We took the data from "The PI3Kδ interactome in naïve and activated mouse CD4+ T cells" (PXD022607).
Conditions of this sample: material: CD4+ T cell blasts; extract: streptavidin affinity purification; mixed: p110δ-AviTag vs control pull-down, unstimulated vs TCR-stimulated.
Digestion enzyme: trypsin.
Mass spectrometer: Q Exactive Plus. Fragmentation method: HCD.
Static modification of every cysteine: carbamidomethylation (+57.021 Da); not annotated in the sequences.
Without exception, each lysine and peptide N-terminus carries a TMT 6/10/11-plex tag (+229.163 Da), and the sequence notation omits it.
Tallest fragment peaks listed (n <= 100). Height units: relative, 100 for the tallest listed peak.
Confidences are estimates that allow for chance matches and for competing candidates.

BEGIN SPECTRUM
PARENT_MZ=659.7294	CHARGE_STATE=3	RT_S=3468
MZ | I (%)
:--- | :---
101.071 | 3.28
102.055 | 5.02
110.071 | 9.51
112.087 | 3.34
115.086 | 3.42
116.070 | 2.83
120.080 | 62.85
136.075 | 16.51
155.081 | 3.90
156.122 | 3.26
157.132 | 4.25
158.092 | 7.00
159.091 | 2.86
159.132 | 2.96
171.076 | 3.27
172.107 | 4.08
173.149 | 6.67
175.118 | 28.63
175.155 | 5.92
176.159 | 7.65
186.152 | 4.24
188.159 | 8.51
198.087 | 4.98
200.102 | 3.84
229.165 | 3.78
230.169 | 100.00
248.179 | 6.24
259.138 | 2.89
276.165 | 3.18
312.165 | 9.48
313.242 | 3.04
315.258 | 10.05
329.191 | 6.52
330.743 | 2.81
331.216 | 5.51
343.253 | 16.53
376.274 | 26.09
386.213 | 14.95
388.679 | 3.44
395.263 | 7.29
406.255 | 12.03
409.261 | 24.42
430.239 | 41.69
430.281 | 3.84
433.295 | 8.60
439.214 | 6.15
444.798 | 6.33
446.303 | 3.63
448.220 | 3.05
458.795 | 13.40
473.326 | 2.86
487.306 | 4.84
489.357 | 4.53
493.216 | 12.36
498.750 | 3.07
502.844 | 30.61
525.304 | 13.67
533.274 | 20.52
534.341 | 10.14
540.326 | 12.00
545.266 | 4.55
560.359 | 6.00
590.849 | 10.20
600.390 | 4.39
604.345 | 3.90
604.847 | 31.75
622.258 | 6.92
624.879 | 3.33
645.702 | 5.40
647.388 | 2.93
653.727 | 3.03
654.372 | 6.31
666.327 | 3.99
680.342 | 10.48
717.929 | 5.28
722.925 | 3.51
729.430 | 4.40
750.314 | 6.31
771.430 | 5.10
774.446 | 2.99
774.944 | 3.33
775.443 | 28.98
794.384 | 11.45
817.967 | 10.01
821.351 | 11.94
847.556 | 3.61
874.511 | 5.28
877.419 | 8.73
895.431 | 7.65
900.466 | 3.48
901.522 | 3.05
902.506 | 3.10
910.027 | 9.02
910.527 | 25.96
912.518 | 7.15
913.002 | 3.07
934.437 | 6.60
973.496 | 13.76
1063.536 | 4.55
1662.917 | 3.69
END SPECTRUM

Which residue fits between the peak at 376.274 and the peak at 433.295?
Taking the difference yields 57.021, in agreement with glycine (G), residue mass 57.021.

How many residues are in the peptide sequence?
It contains 12 residues.

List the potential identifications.
ISGLEEDLKTGK (99%)

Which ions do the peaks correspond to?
{"y1+": 376.274, "y2+": 433.295, "y3+": 534.341, "y4++": 446.303, "y5++": 502.844, "y6++": 560.359, "y7++": 624.879, "y10++": 774.446, "y11++": 817.967, "b1+": 343.253, "b2+": 430.281, "b3+": 487.306, "b4+": 600.390, "b5+": 729.430, "b7+": 973.496, "a1+": 315.258, "parent-H2O+++": 653.727, "immonium E": 102.055, "intact tag": 230.169, "y10++ isotope": 774.944}